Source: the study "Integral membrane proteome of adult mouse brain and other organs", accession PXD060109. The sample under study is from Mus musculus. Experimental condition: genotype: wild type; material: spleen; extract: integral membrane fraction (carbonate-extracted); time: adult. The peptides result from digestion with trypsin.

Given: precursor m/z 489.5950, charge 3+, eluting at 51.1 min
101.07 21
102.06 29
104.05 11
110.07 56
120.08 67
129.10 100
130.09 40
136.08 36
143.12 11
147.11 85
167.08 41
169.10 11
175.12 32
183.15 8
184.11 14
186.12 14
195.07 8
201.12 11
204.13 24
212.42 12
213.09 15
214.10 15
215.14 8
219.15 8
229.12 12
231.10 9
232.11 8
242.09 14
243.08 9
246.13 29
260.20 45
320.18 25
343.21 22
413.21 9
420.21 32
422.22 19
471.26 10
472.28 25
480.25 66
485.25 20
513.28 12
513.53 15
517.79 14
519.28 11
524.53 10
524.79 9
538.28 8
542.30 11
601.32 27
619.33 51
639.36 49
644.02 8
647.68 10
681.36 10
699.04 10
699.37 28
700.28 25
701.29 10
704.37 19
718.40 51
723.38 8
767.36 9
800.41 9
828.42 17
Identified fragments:
- 175.12: y1+ +R
- 343.21: y3+ +PA
- 471.26: y4+ +Q
- 542.30: y5+ +A
- 639.36: y6+ +P
- 320.18: y6++
- 485.25: b5+
- 699.37: b7+ +LT
- 828.42: b8+ +E
- 681.36: b7-H2O+
- 101.07: Q immonium
- 102.06: E immonium
Best hit: GRGVDLTEPAQPAR - almost certain, 99%
Molecular formula: C61H103N21O21; Backbone bonds with an ion: 7 of 13; Protein match: Ras-related protein Rab-5A (Rab5a, Q9CQD1); Location: 196-209